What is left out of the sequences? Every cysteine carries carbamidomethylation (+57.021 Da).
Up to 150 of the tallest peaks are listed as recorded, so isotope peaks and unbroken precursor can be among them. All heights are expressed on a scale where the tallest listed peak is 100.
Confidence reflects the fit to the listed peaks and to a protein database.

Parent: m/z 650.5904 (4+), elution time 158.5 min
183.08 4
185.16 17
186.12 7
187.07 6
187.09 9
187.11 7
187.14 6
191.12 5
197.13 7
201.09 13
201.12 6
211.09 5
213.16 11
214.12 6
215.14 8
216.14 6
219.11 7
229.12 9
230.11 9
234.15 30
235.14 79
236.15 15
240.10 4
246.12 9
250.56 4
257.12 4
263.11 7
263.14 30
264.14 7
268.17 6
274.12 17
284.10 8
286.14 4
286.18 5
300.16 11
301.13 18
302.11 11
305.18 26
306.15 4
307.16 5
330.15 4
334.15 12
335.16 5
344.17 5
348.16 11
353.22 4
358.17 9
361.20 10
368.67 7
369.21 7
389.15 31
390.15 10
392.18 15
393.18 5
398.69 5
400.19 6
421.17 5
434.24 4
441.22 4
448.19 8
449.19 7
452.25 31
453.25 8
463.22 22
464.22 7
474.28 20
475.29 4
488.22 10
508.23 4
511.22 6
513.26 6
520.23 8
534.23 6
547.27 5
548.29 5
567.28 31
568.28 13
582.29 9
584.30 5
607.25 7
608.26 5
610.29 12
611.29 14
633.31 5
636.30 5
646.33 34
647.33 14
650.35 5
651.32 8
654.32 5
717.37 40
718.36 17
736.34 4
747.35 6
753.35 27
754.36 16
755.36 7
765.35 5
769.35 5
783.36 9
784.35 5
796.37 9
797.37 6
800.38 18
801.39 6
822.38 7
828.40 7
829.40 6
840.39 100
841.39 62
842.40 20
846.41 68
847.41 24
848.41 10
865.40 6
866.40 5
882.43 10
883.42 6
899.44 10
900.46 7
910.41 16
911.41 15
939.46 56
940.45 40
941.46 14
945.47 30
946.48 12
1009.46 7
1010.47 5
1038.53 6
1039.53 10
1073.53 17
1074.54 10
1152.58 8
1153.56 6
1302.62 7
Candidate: IVDNATGEVLTALTQQVEAGDIWR (confidence 0.99)
Modifications: none | Molecular formula: C113H183N31O39 | Theoretical neutral mass: 2598.3289 Da | Error: +1.4 ppm | Matched intensity: 26% | Bonds covered: 12 of 23
What each peak is:
* 361.20 = y2+ +WR
* 474.28 = y3+ +I
* 646.33 = y5+ +GD
* 717.37 = y6+ +A
* 846.41 = y7+ +E
* 945.47 = y8+ +V
* 1073.53 = y9+ +Q
* 1302.62 = y11+ +TQ
* 213.16 = b2+ +IV
* 513.26 = b5+ +DNA
* 800.38 = b8+ +TGE
* 899.44 = b9+ +V
* 344.17 = y2-NH3+
* 828.40 = y7-H2O+
* 654.32 = b7-NH3+
* 783.36 = b8-NH3+
* 882.43 = b9-NH3+
* 185.16 = a2+
* 230.11 = int(ATG)
* 268.17 = int(LTA-H2O)
* 286.14 = int(GEV)
* 286.18 = int(LTA)
* 300.16 = int(VEA)
* 358.17 = int(TQQ)
* 475.29 = y3+ iso1
* 647.33 = y5+ iso1
* 784.35 = b8-NH3+ iso1
* 801.39 = b8+ iso1
* 829.40 = y7-H2O+ iso1
* 847.41 = y7+ iso1
* 848.41 = y7+ iso2
* 946.48 = y8+ iso1

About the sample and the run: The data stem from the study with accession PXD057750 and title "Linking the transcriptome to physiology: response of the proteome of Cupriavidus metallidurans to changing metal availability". The analysed material came from Cupriavidus metallidurans CH34. Sample details: medium: Tris-buffered mineral salt medium with sodium gluconate. The peptides come from proteins digested with trypsin. Fragment spectra were generated by HCD and measured on Orbitrap Exploris 480.